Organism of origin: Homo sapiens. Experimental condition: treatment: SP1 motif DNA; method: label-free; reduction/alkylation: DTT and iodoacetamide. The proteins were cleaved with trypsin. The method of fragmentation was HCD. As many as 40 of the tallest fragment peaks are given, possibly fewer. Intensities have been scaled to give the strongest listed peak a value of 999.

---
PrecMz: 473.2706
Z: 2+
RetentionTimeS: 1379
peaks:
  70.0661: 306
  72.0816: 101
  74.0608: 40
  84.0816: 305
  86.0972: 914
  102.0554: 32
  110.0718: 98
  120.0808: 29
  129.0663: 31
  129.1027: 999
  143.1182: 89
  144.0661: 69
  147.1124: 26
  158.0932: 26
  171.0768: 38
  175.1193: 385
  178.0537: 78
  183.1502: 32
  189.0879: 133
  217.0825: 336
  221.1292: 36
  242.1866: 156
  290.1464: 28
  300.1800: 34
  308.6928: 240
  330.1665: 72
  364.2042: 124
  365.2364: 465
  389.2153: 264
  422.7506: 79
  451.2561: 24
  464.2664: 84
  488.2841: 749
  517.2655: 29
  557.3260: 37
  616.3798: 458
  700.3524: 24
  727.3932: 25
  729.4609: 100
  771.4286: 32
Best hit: TDIKVVDR, probability 90%
PTMs: none; Monoisotopic mass: 944.5291 Da; Explained intensity: 71%; Protein: Poly [ADP-ribose] polymerase 1 (PARP1, P09874); Taxon: Homo sapiens; Precursor neutral mass: 944.527 Da; Residues the ladder does not order: none
Peak identities: imm. L/I 86.10, y4 488.28, y6++ 365.24, y5 616.38, y1 175.12, b2 217.08, imm. K-NH3 84.08, y3 389.22, y5++ 308.69, int IK 242.19, a2 189.09, imm. V 72.08, y6 729.46, precursor-H2O++ 464.27, y7++ 422.75, b3 330.17, a1 74.06, b5 557.33, y5-NH3++ 300.18, b7 771.43, y2 290.15, y1-NH3 158.09